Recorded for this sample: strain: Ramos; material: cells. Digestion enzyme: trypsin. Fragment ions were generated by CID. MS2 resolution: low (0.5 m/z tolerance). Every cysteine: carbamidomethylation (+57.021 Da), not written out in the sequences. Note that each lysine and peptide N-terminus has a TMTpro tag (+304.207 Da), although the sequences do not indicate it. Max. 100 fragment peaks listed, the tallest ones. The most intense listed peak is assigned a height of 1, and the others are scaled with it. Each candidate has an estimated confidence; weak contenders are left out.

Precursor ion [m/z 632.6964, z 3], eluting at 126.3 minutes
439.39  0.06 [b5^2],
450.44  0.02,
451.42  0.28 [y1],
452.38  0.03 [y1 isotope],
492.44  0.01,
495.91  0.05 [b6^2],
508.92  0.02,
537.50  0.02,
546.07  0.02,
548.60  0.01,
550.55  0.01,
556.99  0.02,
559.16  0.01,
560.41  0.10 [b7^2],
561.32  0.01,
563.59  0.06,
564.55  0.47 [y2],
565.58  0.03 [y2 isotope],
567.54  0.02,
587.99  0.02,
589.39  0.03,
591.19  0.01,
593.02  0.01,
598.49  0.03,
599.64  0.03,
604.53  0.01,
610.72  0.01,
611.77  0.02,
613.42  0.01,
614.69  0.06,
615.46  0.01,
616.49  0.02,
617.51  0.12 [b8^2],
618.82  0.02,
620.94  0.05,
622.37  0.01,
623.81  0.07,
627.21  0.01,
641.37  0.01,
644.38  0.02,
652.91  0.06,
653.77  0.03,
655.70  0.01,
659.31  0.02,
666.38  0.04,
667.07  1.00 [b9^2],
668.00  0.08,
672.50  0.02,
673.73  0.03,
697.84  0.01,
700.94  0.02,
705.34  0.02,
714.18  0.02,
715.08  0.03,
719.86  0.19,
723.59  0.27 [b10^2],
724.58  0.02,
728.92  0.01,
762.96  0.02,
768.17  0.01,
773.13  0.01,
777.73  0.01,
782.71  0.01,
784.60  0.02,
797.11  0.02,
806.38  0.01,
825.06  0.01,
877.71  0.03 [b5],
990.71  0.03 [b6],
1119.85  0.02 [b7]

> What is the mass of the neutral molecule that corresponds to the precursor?
The neutral mass is 1895.067 Da, from (m/z − 1.00728) × 3.

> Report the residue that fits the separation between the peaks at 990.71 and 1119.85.
The match is glutamate (E): gap 129.14, residue mass 129.04.

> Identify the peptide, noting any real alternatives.
GWEEALENVIK (99%)

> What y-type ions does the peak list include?
y1 and y2.

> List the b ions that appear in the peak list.
b5, b6, b7, b8, b9 and b10.

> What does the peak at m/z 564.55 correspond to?
m/z 564.55 is y2: the last 2 residues (IK), charge 1+.

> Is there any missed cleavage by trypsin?
The peptide contains none.